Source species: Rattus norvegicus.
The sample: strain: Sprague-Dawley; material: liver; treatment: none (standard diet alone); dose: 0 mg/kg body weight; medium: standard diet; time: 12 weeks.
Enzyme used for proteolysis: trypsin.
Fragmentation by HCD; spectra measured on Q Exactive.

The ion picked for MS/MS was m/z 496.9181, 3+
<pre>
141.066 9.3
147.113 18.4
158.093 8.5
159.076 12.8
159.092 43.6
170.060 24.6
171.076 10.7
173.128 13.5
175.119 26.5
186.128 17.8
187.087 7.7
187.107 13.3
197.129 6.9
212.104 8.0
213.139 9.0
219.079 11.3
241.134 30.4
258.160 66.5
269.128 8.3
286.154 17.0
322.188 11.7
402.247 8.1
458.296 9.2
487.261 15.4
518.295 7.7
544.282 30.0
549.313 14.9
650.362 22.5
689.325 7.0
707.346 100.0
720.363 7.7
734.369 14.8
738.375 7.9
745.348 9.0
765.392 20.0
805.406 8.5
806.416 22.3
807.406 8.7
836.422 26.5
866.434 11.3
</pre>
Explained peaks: {"147.113": "y1", "458.296": "y4", "720.363": "y6"}
Top candidate: AKDM[Oxidation]PPLM[Oxidation]DPTLK 60%
Precursor neutral mass: 1487.732 Da
Apparently also in the isolation window: GTADTFLNR/2 at m/z 497.75, with b2 159.076, y1 175.119, y3 402.247, y4 549.313, y5 650.362, y6 765.392, y7 836.422